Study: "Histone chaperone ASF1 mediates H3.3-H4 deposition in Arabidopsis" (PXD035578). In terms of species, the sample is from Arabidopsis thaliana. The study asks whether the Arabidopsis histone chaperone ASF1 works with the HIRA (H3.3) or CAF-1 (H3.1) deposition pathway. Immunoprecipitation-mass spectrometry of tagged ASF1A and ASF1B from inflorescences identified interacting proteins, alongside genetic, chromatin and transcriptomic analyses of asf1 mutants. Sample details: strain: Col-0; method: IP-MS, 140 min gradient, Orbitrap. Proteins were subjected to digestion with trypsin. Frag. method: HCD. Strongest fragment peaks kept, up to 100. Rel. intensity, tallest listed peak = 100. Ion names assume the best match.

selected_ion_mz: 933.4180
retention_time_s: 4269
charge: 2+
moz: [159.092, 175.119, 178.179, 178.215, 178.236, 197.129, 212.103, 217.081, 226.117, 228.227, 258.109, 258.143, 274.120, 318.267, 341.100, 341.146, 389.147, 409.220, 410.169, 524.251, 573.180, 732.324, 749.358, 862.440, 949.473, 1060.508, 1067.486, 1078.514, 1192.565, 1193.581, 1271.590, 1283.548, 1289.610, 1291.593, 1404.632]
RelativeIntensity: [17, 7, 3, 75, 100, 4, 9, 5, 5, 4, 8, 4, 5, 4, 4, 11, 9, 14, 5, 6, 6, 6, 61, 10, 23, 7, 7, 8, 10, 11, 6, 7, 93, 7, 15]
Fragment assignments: 175.119 is y(1), 409.220 is y(3), 524.251 is y(4), 749.358 is y(6), 862.440 is y(7), 949.473 is y(8), 1078.514 is y(9), 1192.565 is y(10), 1289.610 is y(11), 1404.632 is y(12), 732.324 is y(6)-NH3, 1060.508 is y(9)-H2O, 1271.590 is y(11)-H2O, 258.109 is b(3)-H2O, 212.103 is internal PN, 217.081 is internal ES, 226.117 is internal PQ, 274.120 is internal SW, 341.146 is internal PNE, 389.147 is internal SWD, 159.092 is imm. W
Proposed sequence: TSSWDPNESLPQDYAR - 0.99
Precursor error: -0.7 ppm; Cleavages seen: 10 of 15; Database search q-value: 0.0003; Neutral mass: 1864.821 Da